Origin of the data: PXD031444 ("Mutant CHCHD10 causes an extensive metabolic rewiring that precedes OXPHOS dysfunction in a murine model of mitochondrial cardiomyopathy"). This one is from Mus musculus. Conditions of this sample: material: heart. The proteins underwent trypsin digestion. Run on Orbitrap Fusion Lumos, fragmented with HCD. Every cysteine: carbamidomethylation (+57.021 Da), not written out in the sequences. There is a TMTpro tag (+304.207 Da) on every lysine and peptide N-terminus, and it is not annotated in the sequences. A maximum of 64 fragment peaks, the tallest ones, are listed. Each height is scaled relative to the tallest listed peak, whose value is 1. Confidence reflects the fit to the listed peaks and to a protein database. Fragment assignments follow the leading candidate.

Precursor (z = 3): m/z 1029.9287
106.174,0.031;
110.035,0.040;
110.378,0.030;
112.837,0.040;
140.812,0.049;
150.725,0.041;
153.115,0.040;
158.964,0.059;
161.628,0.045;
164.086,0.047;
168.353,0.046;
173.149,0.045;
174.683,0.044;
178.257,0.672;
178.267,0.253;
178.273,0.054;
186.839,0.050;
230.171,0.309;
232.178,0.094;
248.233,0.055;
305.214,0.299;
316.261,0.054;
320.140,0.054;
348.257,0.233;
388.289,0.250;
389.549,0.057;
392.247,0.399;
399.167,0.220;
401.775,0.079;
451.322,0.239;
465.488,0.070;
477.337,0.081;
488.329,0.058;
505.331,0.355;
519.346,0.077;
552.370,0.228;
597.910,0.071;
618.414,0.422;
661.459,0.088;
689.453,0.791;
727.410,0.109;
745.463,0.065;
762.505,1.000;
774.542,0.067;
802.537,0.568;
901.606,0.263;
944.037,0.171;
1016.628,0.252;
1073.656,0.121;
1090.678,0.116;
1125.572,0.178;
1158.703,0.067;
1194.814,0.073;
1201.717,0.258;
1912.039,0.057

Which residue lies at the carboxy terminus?
K, lysine.

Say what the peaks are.
451.322 y1 +K, 552.370 y2 +T, 762.505 y4 +PL, 1194.814 y5 +K, 597.910 y5^2, 944.037 y10^2, 392.247 b1 +S, 505.331 b2 +I, 618.414 b3 +L, 689.453 b4 +A, 802.537 b5 +L, 901.606 b6 +V, 1016.628 b7 +D, 1073.656 b8 +G, 1201.717 b9 +Q, 477.337 a2, 661.459 a4, 774.542 a5, 399.167 int(PWD), 727.410 int(MYK), 1125.572 int(PWDMYK), 305.214 whole tag

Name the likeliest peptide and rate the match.
SILALVDGQPWDMYKPLTK
P(correct): 99%